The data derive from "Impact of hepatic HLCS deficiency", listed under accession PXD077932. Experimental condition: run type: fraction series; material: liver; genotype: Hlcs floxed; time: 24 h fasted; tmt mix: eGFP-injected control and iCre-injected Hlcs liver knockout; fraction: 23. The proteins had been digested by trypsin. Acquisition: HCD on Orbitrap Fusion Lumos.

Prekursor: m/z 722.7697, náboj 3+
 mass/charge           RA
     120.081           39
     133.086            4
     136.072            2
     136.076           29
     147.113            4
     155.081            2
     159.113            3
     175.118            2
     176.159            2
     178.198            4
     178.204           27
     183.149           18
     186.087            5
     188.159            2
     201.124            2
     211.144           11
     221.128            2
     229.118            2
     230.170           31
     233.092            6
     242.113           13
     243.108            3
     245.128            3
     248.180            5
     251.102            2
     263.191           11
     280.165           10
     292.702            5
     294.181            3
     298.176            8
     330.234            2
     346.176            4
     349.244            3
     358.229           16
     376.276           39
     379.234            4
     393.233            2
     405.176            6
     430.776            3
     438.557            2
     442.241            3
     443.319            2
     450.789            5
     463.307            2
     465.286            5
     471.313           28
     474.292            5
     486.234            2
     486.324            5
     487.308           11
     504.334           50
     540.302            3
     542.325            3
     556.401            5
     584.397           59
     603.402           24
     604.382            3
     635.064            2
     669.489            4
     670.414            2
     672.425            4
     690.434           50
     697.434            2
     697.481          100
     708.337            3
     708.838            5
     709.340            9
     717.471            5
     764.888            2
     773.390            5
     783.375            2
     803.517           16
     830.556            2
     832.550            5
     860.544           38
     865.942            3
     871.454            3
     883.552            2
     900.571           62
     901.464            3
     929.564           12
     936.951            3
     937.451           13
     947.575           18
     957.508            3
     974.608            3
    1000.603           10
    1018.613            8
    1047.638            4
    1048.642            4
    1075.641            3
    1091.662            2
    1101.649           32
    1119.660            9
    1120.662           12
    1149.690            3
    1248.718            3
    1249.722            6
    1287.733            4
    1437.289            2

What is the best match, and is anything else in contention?
[TMT6plex]-QILLYSATFPLSVQK[TMT6plex]
Estimated confidence: 0.99

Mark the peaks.
  120.081 imm. F
  136.076 imm. Y
  183.149 internal PL-CO
  201.124 internal LS
  211.144 internal PL
  230.170 cleaved tag
  233.092 internal YS-H2O
  245.128 internal FP
  251.102 internal YS
  280.165 internal PLS-H2O
  298.176 internal PLS
  330.234 a1
  346.176 internal TFP
  358.229 b1
  376.276 y1
  443.319 a2
  450.789 y6²⁺
  471.313 b2
  486.324 y2-H2O
  487.308 y2-NH3
  504.334 y2
  556.401 a3
  584.397 b3
  603.402 y3
  669.489 a4
  672.425 y4-H2O
  690.434 y4
  697.481 b4
  803.517 y5
  832.550 a5
  860.544 b5
  883.552 y6-NH3
  900.571 y6
  929.564 b6-H2O
  947.575 b6
  1000.603 b7-H2O
  1018.613 b7
  1047.638 y7
  1048.642 y7 isotope
  1091.662 a8
  1101.649 b8-H2O
  1119.660 b8
  1120.662 b8 isotope
  1248.718 b9-H2O

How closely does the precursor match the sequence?
Computed m/z 722.7695, giving +0.3 ppm error.